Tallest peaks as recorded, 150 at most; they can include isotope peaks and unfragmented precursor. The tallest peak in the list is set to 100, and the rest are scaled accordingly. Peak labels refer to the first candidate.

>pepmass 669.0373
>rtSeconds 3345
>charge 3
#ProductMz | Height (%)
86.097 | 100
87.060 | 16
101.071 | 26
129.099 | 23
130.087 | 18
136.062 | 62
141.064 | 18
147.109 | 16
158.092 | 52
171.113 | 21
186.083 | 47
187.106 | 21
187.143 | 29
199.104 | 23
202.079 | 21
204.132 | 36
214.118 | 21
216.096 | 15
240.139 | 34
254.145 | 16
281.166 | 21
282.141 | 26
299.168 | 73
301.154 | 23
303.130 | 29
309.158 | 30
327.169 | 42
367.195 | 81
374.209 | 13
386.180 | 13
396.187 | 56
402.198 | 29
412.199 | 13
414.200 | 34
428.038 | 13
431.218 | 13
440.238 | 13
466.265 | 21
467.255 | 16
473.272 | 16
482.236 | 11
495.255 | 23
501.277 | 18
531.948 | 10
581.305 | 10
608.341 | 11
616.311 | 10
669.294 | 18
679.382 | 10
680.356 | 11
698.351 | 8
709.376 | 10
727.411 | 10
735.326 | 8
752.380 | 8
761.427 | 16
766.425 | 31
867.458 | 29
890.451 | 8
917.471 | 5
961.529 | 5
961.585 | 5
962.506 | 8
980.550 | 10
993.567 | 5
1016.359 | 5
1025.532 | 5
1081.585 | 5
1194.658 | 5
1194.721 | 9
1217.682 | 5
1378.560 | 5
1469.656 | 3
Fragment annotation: 147.109 = y1 | 204.132 = y2 | 367.195 = y3 | 466.265 = y4 | 679.382 = y6 | 766.425 = y7 | 867.458 = y8 | 980.550 = y9 | 1081.585 = y10 | 1194.658 = y11 | 186.083 = b2 | 299.168 = b3 | 1025.532 = b10 | 129.099 = y1-H2O | 130.087 = y1-NH3 | 187.106 = y2-NH3 | 962.506 = y9-H2O | 281.166 = b3-H2O | 282.141 = b3-NH3 | 158.092 = a2 | 171.113 = int(PT-CO) | 199.104 = int(PT) | 202.079 = int(SN) | 214.118 = int(NV) | 216.096 = int(QS) | 301.154 = int(SNV) | 303.130 = int(TSN) | 309.158 = int(PTQ-H2O) | 327.169 = int(PTQ) | 402.198 = int(TSNV) | 414.200 = int(PTQS) | 86.097 = immonium L/I | 101.071 = immonium Q
Rank 1: NAIPTQSVLTITSNVVYGK
Probability correct: 99%
Mods: none
Monoisotopic mass: 2004.0892 Da
Intensity explained: 62%
Backbone bonds with an ion: 12 of 18
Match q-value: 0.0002
Order taken from the database: N1-A2, P4-V8, N14-V15

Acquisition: The peptides come from proteins digested with trypsin.